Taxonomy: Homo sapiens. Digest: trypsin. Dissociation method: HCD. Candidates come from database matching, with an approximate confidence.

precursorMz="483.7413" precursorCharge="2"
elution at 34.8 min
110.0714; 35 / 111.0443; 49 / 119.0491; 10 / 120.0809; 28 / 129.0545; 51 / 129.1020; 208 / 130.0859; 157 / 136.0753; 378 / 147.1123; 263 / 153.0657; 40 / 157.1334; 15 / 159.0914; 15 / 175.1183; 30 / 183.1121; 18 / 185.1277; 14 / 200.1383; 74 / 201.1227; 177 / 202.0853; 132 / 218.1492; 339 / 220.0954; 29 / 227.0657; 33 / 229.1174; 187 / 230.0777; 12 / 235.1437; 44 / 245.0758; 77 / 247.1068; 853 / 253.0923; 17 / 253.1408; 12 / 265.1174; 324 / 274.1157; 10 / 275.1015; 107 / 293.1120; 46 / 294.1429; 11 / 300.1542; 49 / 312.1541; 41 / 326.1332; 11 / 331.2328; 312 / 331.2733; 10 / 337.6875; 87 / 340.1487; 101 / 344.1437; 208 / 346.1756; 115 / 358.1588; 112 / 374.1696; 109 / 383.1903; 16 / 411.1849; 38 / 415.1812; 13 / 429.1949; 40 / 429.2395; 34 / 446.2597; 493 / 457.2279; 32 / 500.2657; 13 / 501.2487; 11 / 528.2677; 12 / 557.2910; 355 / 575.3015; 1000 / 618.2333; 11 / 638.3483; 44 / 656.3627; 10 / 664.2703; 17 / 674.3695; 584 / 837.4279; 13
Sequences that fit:
1) EYVEDLAK 99%
Elemental formula: C43H67N9O16
Mass error: -2.6 ppm
Matched intensity: 77%
Protein's organism: Homo sapiens
Neutral mass: 965.468 Da
Order taken from the database: none
Peak identities: y(1) 147.1123 | y(2) 218.1492 | y(3) 331.2328 | y(4) 446.2597 | y(5) 575.3015 | y(6) 674.3695 | y(6)(2+) 337.6875 | y(7) 837.4279 | b(2) 293.1120 | y(1)-H2O 129.1020 | y(1)-NH3 130.0859 | y(2)-H2O 200.1383 | y(2)-NH3 201.1227 | y(5)-H2O 557.2910 | y(6)-H2O 656.3627 | b(2)-H2O 275.1015 | b(3)-H2O 374.1696 | b(5)-H2O 618.2333 | a(2) 265.1174 | internal LA-CO 157.1334 | internal LA 185.1277 | internal ED-H2O 227.0657 | internal VE 229.1174 | internal ED 245.0758 | internal DLA 300.1542 | internal VED-H2O 326.1332 | internal EDL-H2O 340.1487 | internal VED 344.1437 | internal EDL 358.1588 | internal EDLA 429.1949 | internal VEDL 457.2279 | imm. Y 136.0753